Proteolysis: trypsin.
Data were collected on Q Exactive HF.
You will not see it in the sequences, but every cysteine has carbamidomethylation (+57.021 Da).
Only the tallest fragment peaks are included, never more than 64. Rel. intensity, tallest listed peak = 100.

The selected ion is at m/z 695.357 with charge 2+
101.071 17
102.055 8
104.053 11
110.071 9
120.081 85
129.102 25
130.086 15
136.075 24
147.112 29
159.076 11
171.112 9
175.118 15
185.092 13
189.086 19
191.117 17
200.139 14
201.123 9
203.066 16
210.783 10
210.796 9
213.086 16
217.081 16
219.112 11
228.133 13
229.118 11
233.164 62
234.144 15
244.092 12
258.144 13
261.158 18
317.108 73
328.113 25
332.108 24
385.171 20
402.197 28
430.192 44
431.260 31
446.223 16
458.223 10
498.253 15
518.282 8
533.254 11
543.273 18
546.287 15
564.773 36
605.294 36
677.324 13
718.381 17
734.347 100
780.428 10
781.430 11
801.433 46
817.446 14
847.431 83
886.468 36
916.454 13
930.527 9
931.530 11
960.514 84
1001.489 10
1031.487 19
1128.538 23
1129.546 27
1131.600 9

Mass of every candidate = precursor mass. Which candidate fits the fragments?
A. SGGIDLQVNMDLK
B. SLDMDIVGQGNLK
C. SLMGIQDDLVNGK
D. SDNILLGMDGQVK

D

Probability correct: 99%
Fragment ions:
imm Q: 101.071
imm M: 104.053
y1-H2O: 129.102
y1-NH3: 130.086
y1: 147.112
b2: 203.066
b3: 317.108
a4: 402.197
b4: 430.192
y4: 431.260
b5: 543.273
y5: 546.287
y6: 677.324
y7: 734.347
y8: 847.431
y9: 960.514
Further peaks fit a co-eluting peptide: IFQDPALPEMTK [z=2] - b2 261.158, y5 605.294, y6 718.381, y8 886.468, y9 1001.489, y10 1129.546